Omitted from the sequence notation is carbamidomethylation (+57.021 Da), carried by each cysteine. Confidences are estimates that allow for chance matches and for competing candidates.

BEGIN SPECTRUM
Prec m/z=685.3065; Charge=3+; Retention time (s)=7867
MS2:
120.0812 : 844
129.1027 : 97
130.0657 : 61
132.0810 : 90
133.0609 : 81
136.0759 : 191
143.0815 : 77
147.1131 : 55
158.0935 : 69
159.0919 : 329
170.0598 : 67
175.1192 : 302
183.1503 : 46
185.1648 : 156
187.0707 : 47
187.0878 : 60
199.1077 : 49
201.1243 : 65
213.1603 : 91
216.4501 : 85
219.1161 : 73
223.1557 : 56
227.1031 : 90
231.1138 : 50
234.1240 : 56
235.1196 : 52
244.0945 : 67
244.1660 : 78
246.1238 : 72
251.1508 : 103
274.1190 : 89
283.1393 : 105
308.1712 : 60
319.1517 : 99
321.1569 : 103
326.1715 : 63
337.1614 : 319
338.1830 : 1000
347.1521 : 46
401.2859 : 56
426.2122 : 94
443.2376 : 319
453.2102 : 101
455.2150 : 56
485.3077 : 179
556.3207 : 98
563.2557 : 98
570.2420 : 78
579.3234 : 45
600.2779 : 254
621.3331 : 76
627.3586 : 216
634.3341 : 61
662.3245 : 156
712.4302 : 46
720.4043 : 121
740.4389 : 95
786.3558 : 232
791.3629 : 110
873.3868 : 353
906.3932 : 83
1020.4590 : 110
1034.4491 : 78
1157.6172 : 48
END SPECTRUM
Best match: AQHPEVEDQFSWFDYR
Estimated confidence: 99%
Runners-up: n/a
Modified residues: none; Chemical formula: C94H124N24O29; Mass error: +0.5 ppm; Intensity explained: 64%; Backbone bonds with an ion: 12 of 15; Protein: Exodeoxyribonuclease III (xthA, B4EXS8); Taxon: Proteus mirabilis; Precursor neutral mass: 2052.898 Da; Stretches of unproven order: A1-H3, P4-E5
Assignments:
* 120.08 = imm. F
* 136.08 = imm. Y
* 158.09 = y(1)-NH3
* 159.09 = imm. W
* 175.12 = y(1)
* 199.11 = int. PE-CO
* 227.10 = int. PE
* 235.12 = int. HP
* 244.09 = int. DQ
* 246.12 = int. SW-CO
* 274.12 = int. SW
* 319.15 = b(3)-H2O
* 321.16 = y(2)-NH3
* 326.17 = int. PEV
* 337.16 = b(3)
* 338.18 = y(2)
* 453.21 = y(3)
* 455.22 = int. PEVE
* 563.26 = b(5)
* 570.24 = int. PEVED
* 600.28 = y(4)
* 634.33 = a(6)
* 662.32 = b(6)
* 786.36 = y(5)
* 791.36 = b(7)
* 873.39 = y(6)
* 906.39 = b(8)
* 1020.46 = y(7)
* 1034.45 = b(9)

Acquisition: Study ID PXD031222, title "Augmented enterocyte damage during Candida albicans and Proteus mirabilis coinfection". Organisms in this study: Candida albicans and Proteus mirabilis HI4320. Experimental condition: strain: HI4320; medium: KBM cell culture medium; treatment: none (unconditioned medium); time: 5 h. The sample was digested using trypsin. These spectra were measured on Q Exactive HF.